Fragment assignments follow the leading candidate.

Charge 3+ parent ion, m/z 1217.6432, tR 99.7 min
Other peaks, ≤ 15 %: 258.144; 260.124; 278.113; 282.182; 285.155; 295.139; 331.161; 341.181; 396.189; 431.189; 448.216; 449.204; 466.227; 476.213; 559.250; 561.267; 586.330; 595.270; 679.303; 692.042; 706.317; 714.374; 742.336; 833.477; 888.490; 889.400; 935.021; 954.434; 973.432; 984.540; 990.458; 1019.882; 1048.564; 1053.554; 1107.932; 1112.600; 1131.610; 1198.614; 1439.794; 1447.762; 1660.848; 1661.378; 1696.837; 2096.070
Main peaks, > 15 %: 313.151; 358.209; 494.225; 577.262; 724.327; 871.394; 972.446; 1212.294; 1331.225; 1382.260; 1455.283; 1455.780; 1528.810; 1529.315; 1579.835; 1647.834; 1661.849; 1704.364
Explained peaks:
ion	m/z
y24²⁺	1331.225
y26²⁺+i	1455.780
y27²⁺+i	1529.315
y26²⁺	1455.283
y3	358.209
y27²⁺	1528.810
b4-H2O	313.151
b9-H2O	972.446
b7-H2O	724.327
b5	494.225
b31²⁺	1704.364
b6-H2O	577.262
b8-H2O	871.394
b5-H2O	476.213
a5	466.227
internal YTFF	559.250
b9	990.458
y3-NH3	341.181
b4	331.161
b7	742.336
b6	595.270
b3	260.124
y15²⁺	833.477
b8	889.400
y13	1439.794
internal TFF	396.189
Best candidate: TGTAYTFFTPNNIKQVSDLISVLREANQAINPK (prob. 90%)
PTMs: none
Monoisotopic mass: 3649.9104 Da
Bonds covered: 11 of 32
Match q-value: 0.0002
Protein: Probable ATP-dependent RNA helicase DDX5 (Ddx5, Q61656)
Position in protein: 438-470
Protein's organism: Mus musculus
Observed mass: 3649.908 Da
Residues whose order the peaks leave open: T1-T3, P10-D18, S21-I30, P32-K33

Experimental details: The sample is from Mus musculus. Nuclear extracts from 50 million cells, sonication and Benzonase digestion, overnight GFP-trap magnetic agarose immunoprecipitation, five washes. Recorded for this sample: material: nuclear extract; extract: GFP-trap immunoprecipitate. Cleavage enzyme: trypsin. The instrument was Q Exactive HF-X, and the fragmentation method was HCD.